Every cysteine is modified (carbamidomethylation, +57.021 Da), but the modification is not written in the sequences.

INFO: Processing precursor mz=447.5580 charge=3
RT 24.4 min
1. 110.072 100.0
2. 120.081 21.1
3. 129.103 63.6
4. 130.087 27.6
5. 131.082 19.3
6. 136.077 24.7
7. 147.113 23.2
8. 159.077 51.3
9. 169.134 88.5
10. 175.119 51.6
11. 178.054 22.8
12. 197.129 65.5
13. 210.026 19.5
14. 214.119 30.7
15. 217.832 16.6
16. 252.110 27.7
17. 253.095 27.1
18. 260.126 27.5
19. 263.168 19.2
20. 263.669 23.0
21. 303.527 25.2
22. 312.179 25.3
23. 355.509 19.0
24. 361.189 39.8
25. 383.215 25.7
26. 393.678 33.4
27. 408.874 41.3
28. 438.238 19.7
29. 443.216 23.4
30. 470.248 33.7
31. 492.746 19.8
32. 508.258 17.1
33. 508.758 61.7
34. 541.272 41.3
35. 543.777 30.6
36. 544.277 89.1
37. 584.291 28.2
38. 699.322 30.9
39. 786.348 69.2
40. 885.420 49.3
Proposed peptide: TGTPVVSN[+0.9840]NSAHR (highly likely)
Modifications: deamidation on N8; Elemental formula: C54H89N19O21; Calculated mass: 1339.6480 Da; Precursor mass error: +3.1 ppm; Backbone bonds with an ion: 11 of 12; Observed mass: 1339.652 Da; Order taken from the database: T1-G2
Fragment ions: imm. H at 110.07 | a2 at 131.08 | b2 at 159.08 | internal-PV-CO at 169.13 | y1 at 175.12 | internal-PV at 197.13 | b3 at 260.13 | y2 at 312.18 | y3 at 383.22 | y7++ at 393.68 | b5-H2O at 438.24 | y8++ at 443.22 | y4 at 470.25 | y9++ at 492.75 | y10++ at 541.27 | y5 at 584.29 | y6 at 699.32 | y7 at 786.35 | y8 at 885.42

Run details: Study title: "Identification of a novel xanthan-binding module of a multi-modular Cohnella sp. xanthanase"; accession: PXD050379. The sample comes from Cohnella sp. The sample: strain: 56 VKM B-36720; genome: JAZDQE000000000; material: culture supernatant (secretome); extract: in-gel tryptic digest. Digest: trypsin. Acquisition details: instrument Q Exactive HF, fragmentation HCD.